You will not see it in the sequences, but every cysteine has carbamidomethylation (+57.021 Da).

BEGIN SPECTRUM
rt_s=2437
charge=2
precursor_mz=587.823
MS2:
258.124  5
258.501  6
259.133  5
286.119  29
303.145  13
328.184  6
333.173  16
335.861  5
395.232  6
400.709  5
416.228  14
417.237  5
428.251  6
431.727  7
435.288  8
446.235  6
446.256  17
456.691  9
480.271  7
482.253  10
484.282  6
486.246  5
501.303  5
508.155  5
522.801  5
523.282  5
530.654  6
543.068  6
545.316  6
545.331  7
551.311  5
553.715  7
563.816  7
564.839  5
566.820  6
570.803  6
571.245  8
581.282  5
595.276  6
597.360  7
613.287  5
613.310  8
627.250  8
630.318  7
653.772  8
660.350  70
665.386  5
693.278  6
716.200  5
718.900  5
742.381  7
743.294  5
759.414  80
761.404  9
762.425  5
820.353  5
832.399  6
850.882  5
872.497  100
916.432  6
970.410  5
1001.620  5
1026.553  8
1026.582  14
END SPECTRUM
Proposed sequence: MK(carb)IVDVIGEK
Match confidence: good, 90%
Mods: carbamylation on K2
Matched intensity: 51%
Interpreted peaks:
y8: 872.497
y7: 759.414
y6: 660.350
b2-NH3: 286.119
y4: 446.256
y3: 333.173
b3: 416.228
b2: 303.145
b5: 630.318
int. IVD: 328.184

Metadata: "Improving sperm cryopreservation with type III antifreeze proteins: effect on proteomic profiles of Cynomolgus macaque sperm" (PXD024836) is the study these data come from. The sample: organism: Macaca fascicularis; material: sperm. For digestion, trypsin was used. Acquisition was done on timsTOF Pro.